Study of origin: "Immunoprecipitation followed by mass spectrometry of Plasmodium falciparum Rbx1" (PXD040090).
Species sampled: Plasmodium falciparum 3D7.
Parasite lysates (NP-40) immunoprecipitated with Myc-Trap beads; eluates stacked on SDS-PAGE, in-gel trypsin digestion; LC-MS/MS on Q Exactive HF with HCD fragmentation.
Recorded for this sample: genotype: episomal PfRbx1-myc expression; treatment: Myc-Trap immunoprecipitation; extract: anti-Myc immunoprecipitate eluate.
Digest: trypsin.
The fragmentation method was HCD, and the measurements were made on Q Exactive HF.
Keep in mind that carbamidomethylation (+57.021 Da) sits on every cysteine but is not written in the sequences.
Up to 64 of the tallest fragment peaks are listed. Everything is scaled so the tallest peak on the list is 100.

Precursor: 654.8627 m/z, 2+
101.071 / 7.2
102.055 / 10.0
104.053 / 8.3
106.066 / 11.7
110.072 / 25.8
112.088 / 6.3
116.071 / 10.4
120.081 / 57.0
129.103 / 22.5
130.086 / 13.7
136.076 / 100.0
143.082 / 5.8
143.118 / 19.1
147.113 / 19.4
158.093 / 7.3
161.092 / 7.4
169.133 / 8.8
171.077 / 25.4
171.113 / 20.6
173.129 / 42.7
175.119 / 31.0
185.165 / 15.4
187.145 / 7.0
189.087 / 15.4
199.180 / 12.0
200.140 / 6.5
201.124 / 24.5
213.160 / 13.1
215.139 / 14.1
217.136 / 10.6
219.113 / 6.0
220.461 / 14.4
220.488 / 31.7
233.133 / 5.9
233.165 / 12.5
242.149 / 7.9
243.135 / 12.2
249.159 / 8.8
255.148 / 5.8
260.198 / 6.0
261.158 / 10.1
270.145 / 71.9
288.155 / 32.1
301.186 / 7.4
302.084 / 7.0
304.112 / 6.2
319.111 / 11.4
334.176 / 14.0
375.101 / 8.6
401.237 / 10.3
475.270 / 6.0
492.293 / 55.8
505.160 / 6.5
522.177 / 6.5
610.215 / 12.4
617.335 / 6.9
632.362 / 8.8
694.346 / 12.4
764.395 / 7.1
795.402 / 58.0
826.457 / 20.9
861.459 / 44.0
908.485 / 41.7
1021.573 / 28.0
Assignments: y1 +R (175.119) | y4 +FGL (492.293) | y6 +SD (694.346) | y7 +T (795.402) | y8 +I (908.485) | y9 +L (1021.573) | b2 +ST (189.087) | b3 +V (288.155) | b4 +L (401.237) | y1-NH3 (158.093) | y4-NH3 (475.270) | b2-H2O (171.077) | b3-H2O (270.145) | a2 (161.092) | TSD internal (304.112) | imm. R-NH3 (112.088) | imm. F (120.081)
Top hit: STVLITSDFGLR
Probability: 99%
PTMs: none | Theoretical neutral mass: 1307.7085 Da | Intensity explained: 40% | Bond coverage: 7 of 11 | Source protein: acetate--CoA ligase (PF3D7_0627800, C6KTB4) | Protein positions: 214-225 | Precursor neutral mass: 1307.711 Da | Stretches of unproven order: S1-T2, S7-D8, F9-L11